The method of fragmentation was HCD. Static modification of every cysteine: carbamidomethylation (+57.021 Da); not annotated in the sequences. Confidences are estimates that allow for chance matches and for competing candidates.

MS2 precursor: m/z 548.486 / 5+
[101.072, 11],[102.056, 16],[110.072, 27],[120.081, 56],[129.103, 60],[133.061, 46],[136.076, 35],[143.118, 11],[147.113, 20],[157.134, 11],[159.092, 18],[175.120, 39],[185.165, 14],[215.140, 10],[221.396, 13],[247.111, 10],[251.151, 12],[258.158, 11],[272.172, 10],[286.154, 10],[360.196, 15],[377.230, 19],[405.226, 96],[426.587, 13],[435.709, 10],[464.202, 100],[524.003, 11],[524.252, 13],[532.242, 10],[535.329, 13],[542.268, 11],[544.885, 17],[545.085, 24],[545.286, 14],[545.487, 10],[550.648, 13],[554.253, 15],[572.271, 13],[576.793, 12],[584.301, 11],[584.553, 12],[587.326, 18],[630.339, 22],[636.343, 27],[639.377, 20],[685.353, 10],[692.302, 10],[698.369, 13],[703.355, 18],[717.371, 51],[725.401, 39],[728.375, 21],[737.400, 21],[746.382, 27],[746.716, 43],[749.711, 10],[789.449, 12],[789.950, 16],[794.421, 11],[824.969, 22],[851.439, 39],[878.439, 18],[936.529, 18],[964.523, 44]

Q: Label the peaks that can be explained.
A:
imm Q	101.07
imm E	102.06
imm H	110.07
imm F	120.08
y1	175.12
internal-HL	251.15
b2	258.16
y2-NH3	286.15
a3	377.23
b3	405.23
y11^3	426.59
y9^2	535.33
prec-H2O^5	544.89
prec-NH3^5	545.09
prec-NH3^5+i	545.29
prec-NH3^5+2i	545.49
y17^3	636.34
y11^2	639.38
prec^4	685.35
y19^3	698.37
b7	703.36
y20^3	717.37
y13^2	725.40
y21^3	746.38
y21^3+i	746.72
y14^2	789.45
y14^2+i	789.95
y15^2	824.97

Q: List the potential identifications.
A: RTFPSGGEEEAKGDAHLRPTSLVQR
Posterior probability: 99%

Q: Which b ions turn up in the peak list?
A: b2, b3 and b7.

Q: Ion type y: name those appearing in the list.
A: y1, y9, y11, y13, y14, y15, y17, y19, y20 and y21.

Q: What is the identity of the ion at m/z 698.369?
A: m/z 698.369 is due to y19^3, that is, the last 19 residues (GEEEAKGDAHLRPTSLVQR), charge 3+.